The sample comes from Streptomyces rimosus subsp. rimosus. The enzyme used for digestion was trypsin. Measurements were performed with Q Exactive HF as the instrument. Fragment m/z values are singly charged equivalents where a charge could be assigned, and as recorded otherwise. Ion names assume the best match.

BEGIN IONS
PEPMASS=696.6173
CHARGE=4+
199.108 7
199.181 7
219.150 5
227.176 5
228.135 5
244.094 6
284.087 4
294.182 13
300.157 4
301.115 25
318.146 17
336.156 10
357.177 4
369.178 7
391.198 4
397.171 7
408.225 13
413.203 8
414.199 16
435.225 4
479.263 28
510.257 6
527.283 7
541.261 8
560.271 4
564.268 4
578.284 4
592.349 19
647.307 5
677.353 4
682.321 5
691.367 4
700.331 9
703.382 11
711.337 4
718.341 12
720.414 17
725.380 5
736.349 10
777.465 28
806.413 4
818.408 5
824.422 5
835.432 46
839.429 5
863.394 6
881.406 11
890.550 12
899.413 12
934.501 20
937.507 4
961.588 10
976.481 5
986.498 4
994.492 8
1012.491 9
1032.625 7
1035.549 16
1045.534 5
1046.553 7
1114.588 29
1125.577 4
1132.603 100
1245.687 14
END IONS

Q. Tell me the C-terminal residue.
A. That is lysine (K).

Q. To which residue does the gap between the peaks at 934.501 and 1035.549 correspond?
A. Between the peaks lies a gap of 101.048, matching threonine (T), for which the residue mass is 101.048.

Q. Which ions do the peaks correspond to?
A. 294.182 y2 | 408.225 y3 | 479.263 y4 | 592.349 y5 | 835.432 y7 | 934.501 y8 | 1035.549 y9 | 1132.603 y10 | 1245.687 y11 | 336.156 b3 | 435.225 b4 | 564.268 b5 | 736.349 b7 | 899.413 b8 | 1125.577 b10 | 391.198 y3-17 | 703.382 y6-17 | 818.408 y7-17 | 1114.588 y10-18 | 318.146 b3-18 | 647.307 b6-18 | 718.341 b7-18 | 881.406 b8-18 | 994.492 b9-18 | 199.108 PT internal | 199.181 LL-28 internal | 227.176 LL internal | 228.135 IN internal | 244.094 DQ internal | 300.157 GEL internal | 301.115 NGE internal | 357.177 DQL internal | 413.203 PTVD internal | 414.199 INGE internal | 541.261 PTVDQ internal

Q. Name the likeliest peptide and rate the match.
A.
#1 STFVETAYLLINGELPTVDQLANFK 0.99

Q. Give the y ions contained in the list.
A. y2, y3, y4, y5, y7, y8, y9, y10 and y11.

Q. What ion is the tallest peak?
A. m/z 1132.603 is y10: the last 10 residues (PTVDQLANFK), charge 1+.

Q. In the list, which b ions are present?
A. b3, b4, b5, b7, b8 and b10.

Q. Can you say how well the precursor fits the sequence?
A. Since the calculated m/z is 696.6180, the error works out to -1.0 ppm.